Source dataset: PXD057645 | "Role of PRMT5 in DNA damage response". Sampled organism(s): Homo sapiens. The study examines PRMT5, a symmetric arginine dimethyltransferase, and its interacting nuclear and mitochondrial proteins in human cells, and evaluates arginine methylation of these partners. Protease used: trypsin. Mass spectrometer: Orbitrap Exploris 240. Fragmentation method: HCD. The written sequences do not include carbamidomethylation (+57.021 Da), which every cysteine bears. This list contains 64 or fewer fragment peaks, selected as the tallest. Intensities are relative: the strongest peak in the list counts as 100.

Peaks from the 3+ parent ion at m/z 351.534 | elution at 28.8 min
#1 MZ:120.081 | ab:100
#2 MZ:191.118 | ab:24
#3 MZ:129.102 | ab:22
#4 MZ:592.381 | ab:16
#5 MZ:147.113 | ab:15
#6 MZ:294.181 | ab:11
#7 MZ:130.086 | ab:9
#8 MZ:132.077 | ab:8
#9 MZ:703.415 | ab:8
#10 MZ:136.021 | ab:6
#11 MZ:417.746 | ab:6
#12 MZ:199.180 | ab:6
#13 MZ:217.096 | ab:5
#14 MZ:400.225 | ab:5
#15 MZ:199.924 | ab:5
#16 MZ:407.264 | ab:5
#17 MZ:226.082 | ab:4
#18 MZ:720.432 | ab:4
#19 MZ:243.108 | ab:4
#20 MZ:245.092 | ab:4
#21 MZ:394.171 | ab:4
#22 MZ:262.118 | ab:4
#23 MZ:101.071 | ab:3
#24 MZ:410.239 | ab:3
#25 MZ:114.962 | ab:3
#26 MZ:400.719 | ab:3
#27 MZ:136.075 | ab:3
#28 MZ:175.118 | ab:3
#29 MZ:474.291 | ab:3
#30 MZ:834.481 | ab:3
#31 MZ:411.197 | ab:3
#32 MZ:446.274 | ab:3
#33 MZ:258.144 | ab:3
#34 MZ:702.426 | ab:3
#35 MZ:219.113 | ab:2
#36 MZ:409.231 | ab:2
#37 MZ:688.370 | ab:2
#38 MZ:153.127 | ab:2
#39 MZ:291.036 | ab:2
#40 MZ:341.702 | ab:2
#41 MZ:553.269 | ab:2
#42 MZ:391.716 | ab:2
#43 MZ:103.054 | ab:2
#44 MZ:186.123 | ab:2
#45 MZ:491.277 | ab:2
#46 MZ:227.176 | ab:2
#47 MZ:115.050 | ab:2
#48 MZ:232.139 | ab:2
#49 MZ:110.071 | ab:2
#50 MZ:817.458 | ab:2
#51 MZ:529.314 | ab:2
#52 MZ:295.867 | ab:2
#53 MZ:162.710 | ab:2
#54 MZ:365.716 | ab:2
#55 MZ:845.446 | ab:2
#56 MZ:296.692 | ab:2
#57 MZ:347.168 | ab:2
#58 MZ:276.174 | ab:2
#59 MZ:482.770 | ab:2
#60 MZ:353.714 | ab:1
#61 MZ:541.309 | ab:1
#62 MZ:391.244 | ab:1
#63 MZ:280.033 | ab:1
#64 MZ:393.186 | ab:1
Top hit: AFNQGKIFK (99%)
Monoisotopic mass: 1051.5815 Da; Explained intensity: 68%; Bonds covered: 7 of 8; From protein: Elongation factor 1-gamma (EEF1G, P26641); Species: Homo sapiens; Order not shown by the fragments: G5-K6
Peaks accounted for: y1 +K = 147.113; y2 +F = 294.181; y3 +I = 407.264; y5 +GK = 592.381; y5++ = 296.692; y6 +Q = 720.432; y7 +N = 834.481; y7++ = 417.746; y8++ +F = 491.277; b2 +AF = 219.113; y1-H2O = 129.102; y1-NH3 = 130.086; y6-NH3 = 703.415; y7-NH3 = 817.458; y7-NH3++ = 409.231; y8-NH3++ = 482.770; a2 = 191.118; int(GK) = 186.123; int(NQ) = 243.108; int(FN) = 262.118; int(GKIF) = 446.274; immonium Q = 101.071; immonium F = 120.081